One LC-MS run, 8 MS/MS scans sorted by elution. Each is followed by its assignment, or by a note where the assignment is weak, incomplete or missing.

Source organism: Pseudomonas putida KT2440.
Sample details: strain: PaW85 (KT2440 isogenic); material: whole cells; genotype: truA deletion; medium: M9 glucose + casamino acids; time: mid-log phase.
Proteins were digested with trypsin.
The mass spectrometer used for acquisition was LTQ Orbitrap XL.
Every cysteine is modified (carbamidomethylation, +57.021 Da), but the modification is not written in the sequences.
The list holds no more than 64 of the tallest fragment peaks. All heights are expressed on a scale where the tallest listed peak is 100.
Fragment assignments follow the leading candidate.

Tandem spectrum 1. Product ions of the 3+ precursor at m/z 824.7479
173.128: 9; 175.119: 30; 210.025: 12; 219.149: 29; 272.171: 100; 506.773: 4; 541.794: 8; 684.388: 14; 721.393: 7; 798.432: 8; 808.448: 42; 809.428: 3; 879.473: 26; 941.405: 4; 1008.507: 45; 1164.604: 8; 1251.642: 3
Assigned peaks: y9 (1008.507), y1 (175.119), a2 (219.149), y8 (879.473), y11 (1164.604), y6 (721.393), y12 (1251.642)
Top hit: FVPGHPIAGSEQSGVEASNATLFR selected as M+1 (confidence 75%) / FVPGHPIAGSEQSGVEASNTALFR selected as M+1 (confidence 10%)
Another sequence also explains some of the peaks.

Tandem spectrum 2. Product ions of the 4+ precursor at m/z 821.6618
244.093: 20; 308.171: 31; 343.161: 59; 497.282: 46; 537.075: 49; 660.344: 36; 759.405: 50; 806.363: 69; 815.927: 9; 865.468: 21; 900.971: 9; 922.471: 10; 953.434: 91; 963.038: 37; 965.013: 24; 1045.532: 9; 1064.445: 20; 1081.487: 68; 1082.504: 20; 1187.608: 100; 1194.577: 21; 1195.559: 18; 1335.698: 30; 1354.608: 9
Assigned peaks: y7 (953.434), y6 (806.363), y8 (1081.487), b19²⁺ (965.013), y9 (1194.577), b17²⁺ (865.468), b18²⁺ (900.971), b16²⁺ (815.927), y10 (1354.608)
Top hit: GGKPTAQLDSHKAPELVAQCIQFSWQEEK selected as M+1 (confidence 90%)

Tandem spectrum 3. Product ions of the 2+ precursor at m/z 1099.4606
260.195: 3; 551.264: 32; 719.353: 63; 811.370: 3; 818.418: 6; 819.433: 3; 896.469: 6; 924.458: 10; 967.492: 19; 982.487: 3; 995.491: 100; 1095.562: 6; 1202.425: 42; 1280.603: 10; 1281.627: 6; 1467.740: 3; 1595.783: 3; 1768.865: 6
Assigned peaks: b8 (995.491), y10 (1202.425), b4-NH3 (551.264), a8 (967.492), b7 (924.458), b11 (1280.603), b6 (811.370)
Top hit: YTRFENLAPGMYNFDDDE selected as M+1 (confidence 60%)

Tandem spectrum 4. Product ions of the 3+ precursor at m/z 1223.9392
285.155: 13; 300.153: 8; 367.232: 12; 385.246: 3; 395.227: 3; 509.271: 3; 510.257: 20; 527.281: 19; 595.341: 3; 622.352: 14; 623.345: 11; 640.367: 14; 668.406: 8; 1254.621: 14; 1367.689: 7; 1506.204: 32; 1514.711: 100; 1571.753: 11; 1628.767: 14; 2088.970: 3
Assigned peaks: y28²⁺ (1514.711), y28-NH3²⁺ (1506.204), b5-NH3 (510.257), b5 (527.281), y12 (1254.621), b6 (640.367), b6-H2O (622.352), internal GIN (285.155), b6-NH3 (623.345), b3 (300.153), y6 (668.406), y13 (1367.689), b5-H2O (509.271), b4-H2O (395.227), y19 (2088.970)
Top hit: ELGINLPNTSNAQQVFNTCQALGGGNWDHSALIK selected as M+2 (confidence 55%)

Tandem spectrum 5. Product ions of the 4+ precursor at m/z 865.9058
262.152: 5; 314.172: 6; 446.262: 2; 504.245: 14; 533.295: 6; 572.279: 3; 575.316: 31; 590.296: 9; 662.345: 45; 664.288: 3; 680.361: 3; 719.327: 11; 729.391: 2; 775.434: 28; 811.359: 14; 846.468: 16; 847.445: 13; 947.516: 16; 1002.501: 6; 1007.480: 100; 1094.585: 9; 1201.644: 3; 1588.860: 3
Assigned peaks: y6 (662.345), y5 (575.316), y7 (775.434), y9 (947.516), y8 (846.468), y10 (1094.585), b3 (314.172)
Top hit: ELALQSANGSNSDDDRASM(ox)QQEFTALSGELTR selected as M+3 (confidence 45%) / ELALQSAN(deam)GSNSDDDRASM(ox)QQEFTALSGELTR selected as M+2 (confidence 10%)
Deamidation and a 13C precursor both add about 1 Da.

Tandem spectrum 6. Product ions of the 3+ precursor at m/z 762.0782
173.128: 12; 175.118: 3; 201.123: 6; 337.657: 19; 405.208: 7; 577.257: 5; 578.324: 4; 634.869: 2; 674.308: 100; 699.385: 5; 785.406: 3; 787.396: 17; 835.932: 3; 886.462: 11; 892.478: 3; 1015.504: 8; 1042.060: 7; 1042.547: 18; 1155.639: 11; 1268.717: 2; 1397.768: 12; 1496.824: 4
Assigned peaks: y6 (674.308), y6²⁺ (337.657), b10 (1042.547), y7 (787.396), b13 (1397.768), a2 (173.128), b11 (1155.639), y8 (886.462), y9 (1015.504), y3 (405.208), y19²⁺ (1042.060), b2 (201.123), b13²⁺ (699.385), y5 (577.257), b11²⁺ (578.324), b14 (1496.824), y1 (175.118), y15²⁺ (835.932), y16²⁺ (892.478), b12 (1268.717), b12²⁺ (634.869)
Top hit: SLGELIGRTDLLEVLPGDTER selected as M+1 (confidence 99%)

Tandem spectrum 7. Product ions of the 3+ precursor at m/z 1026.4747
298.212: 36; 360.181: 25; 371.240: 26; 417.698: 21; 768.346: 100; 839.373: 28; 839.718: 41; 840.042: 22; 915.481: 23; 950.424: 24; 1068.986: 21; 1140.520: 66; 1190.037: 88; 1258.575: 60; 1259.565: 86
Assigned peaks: y12²⁺ (768.346), y20²⁺ (1190.037), y21²⁺ (1258.575), b3 (298.212), y5²⁺ (360.181), y24³⁺ (950.424), y6²⁺ (417.698)
Top hit: LLAMMHGADCLLVDGTLWEDDEMQRR selected as M+2 (confidence 60%)

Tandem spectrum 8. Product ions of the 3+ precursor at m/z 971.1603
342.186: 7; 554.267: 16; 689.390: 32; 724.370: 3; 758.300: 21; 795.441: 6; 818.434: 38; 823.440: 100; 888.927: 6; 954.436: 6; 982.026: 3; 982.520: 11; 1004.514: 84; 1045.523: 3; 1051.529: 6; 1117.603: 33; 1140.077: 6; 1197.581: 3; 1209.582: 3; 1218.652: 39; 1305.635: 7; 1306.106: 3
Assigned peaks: b8 (823.440), y8 (1004.514), y10 (1218.652), y7 (818.434), y9 (1117.603), y6 (689.390), b5 (554.267), b3 (342.186), b10 (1051.529), a8 (795.441), b17-H2O²⁺ (888.927), b7 (724.370)
Top hit: ARNPN(deam)GLVPMLEDGDLTLWESNTIVR (confidence 85%)